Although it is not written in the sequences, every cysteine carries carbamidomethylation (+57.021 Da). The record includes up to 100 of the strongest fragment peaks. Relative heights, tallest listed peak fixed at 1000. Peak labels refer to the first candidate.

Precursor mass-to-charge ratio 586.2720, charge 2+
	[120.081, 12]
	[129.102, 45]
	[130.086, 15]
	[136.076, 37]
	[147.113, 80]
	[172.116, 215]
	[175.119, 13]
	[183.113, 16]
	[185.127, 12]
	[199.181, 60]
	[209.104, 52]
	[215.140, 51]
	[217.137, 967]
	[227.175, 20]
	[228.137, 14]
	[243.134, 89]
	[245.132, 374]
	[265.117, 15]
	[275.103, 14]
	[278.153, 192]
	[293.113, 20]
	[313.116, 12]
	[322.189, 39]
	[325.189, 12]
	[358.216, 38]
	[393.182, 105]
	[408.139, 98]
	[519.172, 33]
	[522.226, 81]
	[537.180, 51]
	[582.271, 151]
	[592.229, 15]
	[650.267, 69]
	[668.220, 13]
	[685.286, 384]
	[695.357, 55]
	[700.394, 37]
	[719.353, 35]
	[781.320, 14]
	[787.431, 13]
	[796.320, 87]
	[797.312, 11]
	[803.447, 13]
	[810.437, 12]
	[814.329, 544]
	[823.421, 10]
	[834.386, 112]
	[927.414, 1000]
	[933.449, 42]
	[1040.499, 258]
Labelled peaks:
* 147.113 = y1 +K
* 278.153 = y2 +M
* 393.182 = y3 +D
* 522.226 = y4 +E
* 685.286 = y5 +Y
* 814.329 = y6 +E
* 927.414 = y7 +I
* 1040.499 = y8 +L
* 245.132 = b2 +ML
* 358.216 = b3 +I
* 129.102 = y1-18
* 130.086 = y1-17
* 796.320 = y6-18
* 217.137 = a2
* 199.181 = internal LI-28
* 215.140 = internal IE-28
* 227.175 = internal LI
* 243.134 = internal IE
* 265.117 = internal EY-28
* 275.103 = internal EY-18
* 293.113 = internal EY
* 408.139 = internal YED
* 537.180 = internal EYED
* 136.076 = Y immonium
Top candidate: MLIEYEDMK
P(correct): 0.99
Molecular formula: C51H82N10O17S2
Precursor error: -0.5 ppm
Intensity explained: 82%
Backbone bonds with an ion: 8 of 8

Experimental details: The study covers Spodoptera frugiperda and Trichoplusia ni. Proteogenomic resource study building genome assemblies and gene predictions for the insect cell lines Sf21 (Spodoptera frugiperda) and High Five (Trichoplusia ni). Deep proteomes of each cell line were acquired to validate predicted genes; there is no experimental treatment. Sample details: strain: High Five; material: cells; extract: tryptic peptides, high pH reversed-phase prefractionated; method: MaxQuant Andromeda peak list, HCD FTMS. Digestion enzyme: trypsin. Note that fragments of known charge are reported as if singly charged.